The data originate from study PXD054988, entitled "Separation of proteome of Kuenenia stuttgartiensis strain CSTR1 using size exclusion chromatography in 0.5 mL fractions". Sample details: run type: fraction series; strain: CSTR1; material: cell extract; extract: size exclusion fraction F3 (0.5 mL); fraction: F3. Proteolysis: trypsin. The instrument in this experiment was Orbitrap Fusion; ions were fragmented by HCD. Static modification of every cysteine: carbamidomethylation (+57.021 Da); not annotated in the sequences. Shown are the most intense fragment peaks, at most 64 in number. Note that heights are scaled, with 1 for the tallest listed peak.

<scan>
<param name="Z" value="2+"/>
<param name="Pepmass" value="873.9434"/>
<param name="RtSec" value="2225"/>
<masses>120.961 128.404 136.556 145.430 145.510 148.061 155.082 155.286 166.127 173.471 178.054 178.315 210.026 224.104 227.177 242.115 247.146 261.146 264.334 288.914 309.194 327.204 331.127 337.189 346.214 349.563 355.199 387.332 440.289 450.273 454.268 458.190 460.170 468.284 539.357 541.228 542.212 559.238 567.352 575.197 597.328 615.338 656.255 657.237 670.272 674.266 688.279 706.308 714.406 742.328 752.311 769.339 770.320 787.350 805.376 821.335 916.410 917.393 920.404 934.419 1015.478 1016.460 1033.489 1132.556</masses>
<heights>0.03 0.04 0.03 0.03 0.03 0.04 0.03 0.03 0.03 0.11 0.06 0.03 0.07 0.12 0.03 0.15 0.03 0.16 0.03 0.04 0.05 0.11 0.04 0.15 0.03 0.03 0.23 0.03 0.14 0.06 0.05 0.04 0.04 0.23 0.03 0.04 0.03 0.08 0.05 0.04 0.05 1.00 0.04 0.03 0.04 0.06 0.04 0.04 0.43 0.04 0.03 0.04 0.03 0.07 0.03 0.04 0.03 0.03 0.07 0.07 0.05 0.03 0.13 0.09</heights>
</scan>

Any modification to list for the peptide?
Negative.

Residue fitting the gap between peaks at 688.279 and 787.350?
The spacing comes out at 99.071. That corresponds to valine (V), residue mass 99.068.

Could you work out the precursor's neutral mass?
(m/z − 1.00728) × 2 = 1745.872 Da.

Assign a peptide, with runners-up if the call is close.
1. LDTNDEVFVVPGSLLE | confident

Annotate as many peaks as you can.
148.061: y(1), 261.146: y(2), 615.338: y(6), 714.406: y(7), 559.238: b(5), 688.279: b(6), 787.350: b(7), 934.419: b(8), 1033.489: b(9), 1132.556: b(10), 597.328: y(6)-H2O, 541.228: b(5)-H2O, 542.212: b(5)-NH3, 670.272: b(6)-H2O, 769.339: b(7)-H2O, 770.320: b(7)-NH3, 916.410: b(8)-H2O, 917.393: b(8)-NH3, 1015.478: b(9)-H2O, 1016.460: b(9)-NH3, 155.082: internal PG, 224.104: internal PGS-H2O, 227.177: internal LL, 242.115: internal PGS, 247.146: internal VF, 331.127: internal DTN, 346.214: internal VFV, 355.199: internal PGSL, 458.190: internal NDEV, 460.170: internal TNDE, 468.284: internal PGSLL

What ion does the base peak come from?
The m/z 615.338 peak is y(6), meaning the last 6 residues (PGSLLE), charge 1+.

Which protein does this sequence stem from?
DUF4340 domain-containing protein (KsCSTR_20450, Q1Q2S8, Kuenenia stuttgartiensis), residues 164 to 179; it is shared, with other genes numbering 1.

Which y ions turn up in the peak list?
y1, y2, y6 and y7.

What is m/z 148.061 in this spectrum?
The peak at m/z 148.061 belongs to y(1), i.e. the last residue (E), charge 1+.